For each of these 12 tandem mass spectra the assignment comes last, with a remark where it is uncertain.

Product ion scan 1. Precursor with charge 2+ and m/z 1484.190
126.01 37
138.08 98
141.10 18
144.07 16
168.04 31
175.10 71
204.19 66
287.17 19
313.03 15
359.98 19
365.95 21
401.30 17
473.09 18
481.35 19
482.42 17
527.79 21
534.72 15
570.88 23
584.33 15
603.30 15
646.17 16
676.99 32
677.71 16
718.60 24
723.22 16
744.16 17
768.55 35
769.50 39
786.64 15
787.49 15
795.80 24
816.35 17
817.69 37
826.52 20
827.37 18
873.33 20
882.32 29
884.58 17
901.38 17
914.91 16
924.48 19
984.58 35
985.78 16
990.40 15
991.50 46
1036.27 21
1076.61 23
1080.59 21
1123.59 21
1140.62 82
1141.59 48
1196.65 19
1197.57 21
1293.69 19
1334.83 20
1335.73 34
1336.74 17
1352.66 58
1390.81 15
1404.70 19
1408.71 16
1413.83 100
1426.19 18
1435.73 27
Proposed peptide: none found
Observed mass: 2966.365 Da

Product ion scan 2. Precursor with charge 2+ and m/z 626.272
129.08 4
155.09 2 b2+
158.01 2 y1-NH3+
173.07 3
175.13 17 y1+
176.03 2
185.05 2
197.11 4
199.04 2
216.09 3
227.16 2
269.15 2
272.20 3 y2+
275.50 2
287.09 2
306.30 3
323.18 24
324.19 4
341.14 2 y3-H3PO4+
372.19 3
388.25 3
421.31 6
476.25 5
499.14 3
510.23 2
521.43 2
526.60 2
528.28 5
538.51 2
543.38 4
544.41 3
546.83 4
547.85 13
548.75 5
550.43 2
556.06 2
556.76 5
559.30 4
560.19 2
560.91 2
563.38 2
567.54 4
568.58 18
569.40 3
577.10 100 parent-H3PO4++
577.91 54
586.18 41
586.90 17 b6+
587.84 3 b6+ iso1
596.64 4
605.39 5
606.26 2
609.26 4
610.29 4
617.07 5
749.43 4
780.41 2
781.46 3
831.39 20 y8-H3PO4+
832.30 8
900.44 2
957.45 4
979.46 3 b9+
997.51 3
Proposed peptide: GPS[Phospho]PAPKPS[Phospho]PR picked at isotope +1
Conf.: 99%
Calculated monoisotopic mass: 1249.5258 Da | Bond coverage: 4 of 10 | Observed mass: 1250.529 Da (M+1 peak)

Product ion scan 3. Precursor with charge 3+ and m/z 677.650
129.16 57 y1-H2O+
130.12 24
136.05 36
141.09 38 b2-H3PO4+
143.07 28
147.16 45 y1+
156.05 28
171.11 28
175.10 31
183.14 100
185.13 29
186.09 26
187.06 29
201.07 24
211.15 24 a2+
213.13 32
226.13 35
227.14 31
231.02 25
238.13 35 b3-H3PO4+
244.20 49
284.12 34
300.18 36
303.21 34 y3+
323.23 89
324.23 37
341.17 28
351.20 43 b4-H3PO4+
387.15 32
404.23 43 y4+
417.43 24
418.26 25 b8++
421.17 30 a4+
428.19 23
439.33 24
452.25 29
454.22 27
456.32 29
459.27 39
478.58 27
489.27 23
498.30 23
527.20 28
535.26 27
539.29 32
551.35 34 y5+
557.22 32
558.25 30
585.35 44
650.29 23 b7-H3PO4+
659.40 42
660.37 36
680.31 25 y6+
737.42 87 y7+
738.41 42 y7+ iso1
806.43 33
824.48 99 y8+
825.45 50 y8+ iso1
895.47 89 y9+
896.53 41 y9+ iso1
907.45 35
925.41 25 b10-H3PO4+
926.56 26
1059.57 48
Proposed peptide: GT[Phospho]PIPDSSSTLASGEFTGVK
Conf.: 75%
Runners-up: GTPIPDS[Phospho]SSTLASGEFTGVK 5%; GTPIPDSSS[Phospho]TLASGEFTGVK 5%; GTPIPDSS[Phospho]STLASGEFTGVK 5%
Observed mass: 2029.928 Da

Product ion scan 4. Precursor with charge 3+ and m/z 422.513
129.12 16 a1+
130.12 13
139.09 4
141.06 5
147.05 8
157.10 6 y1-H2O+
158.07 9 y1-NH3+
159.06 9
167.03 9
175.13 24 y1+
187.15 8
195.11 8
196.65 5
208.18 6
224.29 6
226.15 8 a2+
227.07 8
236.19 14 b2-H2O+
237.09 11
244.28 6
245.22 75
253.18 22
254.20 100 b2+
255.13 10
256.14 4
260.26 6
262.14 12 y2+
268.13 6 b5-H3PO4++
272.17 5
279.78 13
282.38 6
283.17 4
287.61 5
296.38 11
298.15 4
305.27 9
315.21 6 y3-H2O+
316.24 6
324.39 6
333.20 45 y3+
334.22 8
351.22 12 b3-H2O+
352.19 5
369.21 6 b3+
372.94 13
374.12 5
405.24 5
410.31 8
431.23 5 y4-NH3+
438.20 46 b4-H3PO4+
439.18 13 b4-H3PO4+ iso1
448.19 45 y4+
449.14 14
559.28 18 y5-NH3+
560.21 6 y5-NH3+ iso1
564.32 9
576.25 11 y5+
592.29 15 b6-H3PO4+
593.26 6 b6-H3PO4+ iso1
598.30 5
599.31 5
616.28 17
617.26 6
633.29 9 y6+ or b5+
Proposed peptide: RPDS[Phospho]PGQDASR
Conf.: 99%
Calculated monoisotopic mass: 1264.5197 Da | Bond coverage: 7 of 10 | Observed mass: 1264.517 Da

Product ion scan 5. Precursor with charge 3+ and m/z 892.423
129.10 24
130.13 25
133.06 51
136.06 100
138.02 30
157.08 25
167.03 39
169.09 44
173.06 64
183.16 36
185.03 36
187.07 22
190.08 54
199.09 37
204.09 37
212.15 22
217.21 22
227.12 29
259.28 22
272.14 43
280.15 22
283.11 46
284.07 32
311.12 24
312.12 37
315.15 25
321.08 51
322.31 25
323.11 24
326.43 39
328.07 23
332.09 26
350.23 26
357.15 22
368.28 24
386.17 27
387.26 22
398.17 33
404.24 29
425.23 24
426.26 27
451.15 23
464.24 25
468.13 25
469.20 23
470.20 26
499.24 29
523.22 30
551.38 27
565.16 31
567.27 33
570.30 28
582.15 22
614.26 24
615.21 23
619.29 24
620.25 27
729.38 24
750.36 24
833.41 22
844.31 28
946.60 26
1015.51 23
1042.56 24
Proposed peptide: unknown
Observed mass: 2674.247 Da

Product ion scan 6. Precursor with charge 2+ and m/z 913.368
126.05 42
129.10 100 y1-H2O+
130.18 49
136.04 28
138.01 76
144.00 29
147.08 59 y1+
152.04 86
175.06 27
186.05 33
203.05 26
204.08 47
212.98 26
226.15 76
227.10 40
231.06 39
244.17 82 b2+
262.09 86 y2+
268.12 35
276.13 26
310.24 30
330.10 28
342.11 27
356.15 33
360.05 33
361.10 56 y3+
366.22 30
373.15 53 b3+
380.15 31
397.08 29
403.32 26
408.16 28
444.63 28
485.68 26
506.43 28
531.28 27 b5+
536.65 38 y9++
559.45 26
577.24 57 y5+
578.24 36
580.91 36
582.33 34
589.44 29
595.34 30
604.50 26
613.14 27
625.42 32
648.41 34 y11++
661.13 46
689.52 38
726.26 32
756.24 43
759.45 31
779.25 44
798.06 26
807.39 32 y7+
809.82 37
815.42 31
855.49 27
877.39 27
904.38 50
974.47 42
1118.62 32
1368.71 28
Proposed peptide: NEESASHS[Phospho]PVMSEVDK
Conf.: 75%
Runners-up: NEESAS[Phospho]HSPVMSEVDK 25%
Observed mass: 1824.721 Da

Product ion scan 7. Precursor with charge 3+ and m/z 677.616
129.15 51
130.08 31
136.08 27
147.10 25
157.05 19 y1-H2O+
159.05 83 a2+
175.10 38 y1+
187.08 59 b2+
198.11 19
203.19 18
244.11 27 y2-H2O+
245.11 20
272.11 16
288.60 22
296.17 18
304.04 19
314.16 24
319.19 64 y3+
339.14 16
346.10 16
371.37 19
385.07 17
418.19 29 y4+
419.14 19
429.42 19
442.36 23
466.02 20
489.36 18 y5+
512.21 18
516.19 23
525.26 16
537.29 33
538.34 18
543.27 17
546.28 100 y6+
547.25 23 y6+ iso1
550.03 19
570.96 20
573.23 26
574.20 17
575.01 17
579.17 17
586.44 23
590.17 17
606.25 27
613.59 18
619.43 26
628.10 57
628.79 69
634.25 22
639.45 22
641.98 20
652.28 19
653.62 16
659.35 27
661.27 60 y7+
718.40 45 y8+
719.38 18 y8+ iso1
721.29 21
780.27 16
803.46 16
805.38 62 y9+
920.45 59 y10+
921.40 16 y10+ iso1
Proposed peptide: SVST[Phospho]PSEAGSQDSGDGAVGSR
Conf.: 45%
Runners-up: SVSTPS[Phospho]EAGSQDSGDGAVGSR 25%; SVS[Phospho]TPSEAGSQDSGDGAVGSR 15%; SVSTPSEAGS[Phospho]QDSGDGAVGSR 15%
Observed mass: 2029.826 Da

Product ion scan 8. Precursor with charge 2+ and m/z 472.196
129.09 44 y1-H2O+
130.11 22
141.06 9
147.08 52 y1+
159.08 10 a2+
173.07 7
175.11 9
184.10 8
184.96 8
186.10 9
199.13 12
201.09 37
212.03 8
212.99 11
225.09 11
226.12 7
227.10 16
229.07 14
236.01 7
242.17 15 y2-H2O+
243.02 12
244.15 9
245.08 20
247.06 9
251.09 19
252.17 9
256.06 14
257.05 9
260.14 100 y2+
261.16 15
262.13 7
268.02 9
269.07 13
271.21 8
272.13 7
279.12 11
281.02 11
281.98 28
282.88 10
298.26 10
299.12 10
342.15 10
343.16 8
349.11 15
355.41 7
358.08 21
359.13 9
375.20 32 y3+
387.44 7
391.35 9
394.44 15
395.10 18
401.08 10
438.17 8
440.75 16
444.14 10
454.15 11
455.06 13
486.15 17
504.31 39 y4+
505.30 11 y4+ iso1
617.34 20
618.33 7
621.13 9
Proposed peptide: GET[Phospho]AEDLK picked at isotope +1
Conf.: 99%
Calculated monoisotopic mass: 941.3743 Da | Bond coverage: 4 of 7 | Observed mass: 942.377 Da (M+1 peak)

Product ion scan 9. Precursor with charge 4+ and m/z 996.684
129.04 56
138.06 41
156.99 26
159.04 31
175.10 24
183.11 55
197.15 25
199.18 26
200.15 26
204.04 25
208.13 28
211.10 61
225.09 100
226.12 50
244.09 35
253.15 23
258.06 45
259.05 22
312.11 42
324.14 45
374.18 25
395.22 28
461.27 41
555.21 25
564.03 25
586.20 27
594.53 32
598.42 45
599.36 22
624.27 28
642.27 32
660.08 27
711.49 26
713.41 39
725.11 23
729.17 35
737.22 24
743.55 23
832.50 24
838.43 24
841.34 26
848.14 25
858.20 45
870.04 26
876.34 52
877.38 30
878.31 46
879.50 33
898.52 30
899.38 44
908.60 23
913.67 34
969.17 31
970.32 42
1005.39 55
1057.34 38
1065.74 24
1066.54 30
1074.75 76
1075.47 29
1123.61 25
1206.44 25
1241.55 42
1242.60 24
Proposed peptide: none found
Observed mass: 3982.707 Da

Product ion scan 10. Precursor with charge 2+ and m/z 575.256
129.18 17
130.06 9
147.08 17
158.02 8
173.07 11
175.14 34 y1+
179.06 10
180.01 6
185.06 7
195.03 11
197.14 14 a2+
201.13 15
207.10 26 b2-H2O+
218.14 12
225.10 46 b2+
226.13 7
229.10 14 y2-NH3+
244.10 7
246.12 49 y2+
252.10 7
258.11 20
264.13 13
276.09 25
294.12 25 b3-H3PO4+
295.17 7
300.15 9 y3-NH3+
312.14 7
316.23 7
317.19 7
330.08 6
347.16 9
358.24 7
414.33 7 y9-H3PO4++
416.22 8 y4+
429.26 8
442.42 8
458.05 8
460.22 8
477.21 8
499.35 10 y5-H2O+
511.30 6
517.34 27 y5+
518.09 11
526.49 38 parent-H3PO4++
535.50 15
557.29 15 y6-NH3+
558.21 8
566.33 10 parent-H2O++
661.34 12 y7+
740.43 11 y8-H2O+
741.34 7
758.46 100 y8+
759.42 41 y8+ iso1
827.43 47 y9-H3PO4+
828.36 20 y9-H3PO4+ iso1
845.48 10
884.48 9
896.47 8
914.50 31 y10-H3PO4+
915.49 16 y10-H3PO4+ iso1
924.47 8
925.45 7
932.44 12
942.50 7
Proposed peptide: HSS[Phospho]PSGTVAAR
Conf.: 95%
Calculated monoisotopic mass: 1148.4976 Da | Bond coverage: 7 of 10 | Observed mass: 1148.497 Da

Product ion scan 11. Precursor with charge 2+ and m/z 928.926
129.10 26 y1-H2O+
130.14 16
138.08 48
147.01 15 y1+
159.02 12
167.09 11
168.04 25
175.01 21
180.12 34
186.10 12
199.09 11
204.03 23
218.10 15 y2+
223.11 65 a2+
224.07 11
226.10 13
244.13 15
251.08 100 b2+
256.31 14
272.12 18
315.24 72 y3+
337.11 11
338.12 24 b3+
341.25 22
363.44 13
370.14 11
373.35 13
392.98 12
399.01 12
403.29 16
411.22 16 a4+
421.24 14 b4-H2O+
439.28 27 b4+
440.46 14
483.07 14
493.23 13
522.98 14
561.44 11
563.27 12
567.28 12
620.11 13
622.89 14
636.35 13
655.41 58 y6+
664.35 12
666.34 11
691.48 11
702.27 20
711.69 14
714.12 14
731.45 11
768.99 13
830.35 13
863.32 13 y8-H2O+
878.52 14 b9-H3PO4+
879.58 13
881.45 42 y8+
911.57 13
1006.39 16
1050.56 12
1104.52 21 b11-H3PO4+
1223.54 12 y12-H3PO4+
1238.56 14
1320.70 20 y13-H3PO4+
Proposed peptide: HLSTPSSVS[Phospho]PEPQDPAK
Conf.: 70%
Runners-up: HLSTPSS[Phospho]VSPEPQDPAK 20%; HLSTPS[Phospho]SVSPEPQDPAK 5%
Observed mass: 1855.837 Da

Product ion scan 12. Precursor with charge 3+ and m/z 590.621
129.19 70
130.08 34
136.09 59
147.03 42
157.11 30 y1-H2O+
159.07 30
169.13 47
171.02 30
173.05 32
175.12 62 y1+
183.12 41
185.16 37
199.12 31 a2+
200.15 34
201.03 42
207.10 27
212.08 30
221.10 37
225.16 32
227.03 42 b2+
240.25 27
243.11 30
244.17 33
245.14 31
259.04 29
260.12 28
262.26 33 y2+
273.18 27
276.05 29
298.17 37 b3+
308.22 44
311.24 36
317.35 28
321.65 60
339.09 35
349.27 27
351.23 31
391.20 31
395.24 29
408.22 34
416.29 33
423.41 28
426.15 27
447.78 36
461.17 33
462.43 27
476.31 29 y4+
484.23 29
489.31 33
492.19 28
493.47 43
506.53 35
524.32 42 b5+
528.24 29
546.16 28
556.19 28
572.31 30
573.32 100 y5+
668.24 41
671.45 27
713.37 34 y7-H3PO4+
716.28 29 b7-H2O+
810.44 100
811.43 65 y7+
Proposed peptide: EPAEPPLQPAS[Phospho]PTLSR
Conf.: 99%
Calculated monoisotopic mass: 1768.8397 Da | Bond coverage: 8 of 15 | Observed mass: 1768.841 Da

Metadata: Sample: Mus musculus. Run on Orbitrap Fusion Lumos. Fragments were measured at unit resolution, so match them within 0.5 m/z.